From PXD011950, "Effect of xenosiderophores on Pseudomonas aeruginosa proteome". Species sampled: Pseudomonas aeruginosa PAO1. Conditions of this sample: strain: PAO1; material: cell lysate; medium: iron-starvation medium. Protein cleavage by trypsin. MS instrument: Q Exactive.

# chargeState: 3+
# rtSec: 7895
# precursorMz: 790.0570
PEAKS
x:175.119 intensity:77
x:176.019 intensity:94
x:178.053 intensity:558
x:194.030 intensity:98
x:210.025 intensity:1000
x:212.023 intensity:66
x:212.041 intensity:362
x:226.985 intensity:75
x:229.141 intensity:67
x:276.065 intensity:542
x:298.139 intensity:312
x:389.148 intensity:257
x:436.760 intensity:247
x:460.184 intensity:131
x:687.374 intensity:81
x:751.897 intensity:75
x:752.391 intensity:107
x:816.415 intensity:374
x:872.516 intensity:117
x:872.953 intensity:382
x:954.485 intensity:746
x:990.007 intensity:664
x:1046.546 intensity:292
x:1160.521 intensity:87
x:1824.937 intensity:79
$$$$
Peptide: unknown